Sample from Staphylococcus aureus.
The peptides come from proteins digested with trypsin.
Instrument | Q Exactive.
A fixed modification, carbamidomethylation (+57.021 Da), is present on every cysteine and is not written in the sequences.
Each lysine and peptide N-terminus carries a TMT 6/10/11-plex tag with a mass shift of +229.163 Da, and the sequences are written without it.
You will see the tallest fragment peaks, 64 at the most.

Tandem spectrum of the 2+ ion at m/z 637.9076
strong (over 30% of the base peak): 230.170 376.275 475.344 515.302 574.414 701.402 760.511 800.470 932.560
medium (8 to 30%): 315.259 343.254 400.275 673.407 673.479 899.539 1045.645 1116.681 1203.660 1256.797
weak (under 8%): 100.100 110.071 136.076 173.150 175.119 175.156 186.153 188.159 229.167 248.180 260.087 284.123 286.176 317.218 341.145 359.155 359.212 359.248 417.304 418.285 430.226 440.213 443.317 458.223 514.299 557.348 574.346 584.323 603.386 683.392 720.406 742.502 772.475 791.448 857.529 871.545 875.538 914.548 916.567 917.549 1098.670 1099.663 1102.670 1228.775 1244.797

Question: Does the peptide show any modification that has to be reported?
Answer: Modifications to report: none.

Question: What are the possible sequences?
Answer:
1) IGDSVVVK | 0.99

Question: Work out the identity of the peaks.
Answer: whole tag = 230.17, b3 = 515.30, y1 = 376.28, y5 = 760.51, b6 = 800.47, b5 = 701.40, y2 = 475.34, y3 = 574.41, y7 = 932.56, b1 = 343.25, a1 = 315.26, b7 = 899.54, a5 = 673.41, y4 = 673.48, b2 = 400.28, y6 = 875.54, a6 = 772.48, b5-H2O = 683.39, int(GDSV) = 359.16, a7 = 871.55, int(SVV) = 286.18, b4-H2O = 584.32, y6-H2O = 857.53, y1-NH3 = 359.25, y5-H2O = 742.50, y7-H2O = 914.55, int(GDS) = 260.09

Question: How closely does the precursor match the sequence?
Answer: -0.4 ppm, based on a calculated m/z of 637.9078.

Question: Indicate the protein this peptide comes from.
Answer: DNA ligase (ligA, Q9AIU7), residues 364 to 371; it is shared, with other genes numbering 2.

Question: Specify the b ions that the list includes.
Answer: b1, b2, b3, b5, b6 and b7.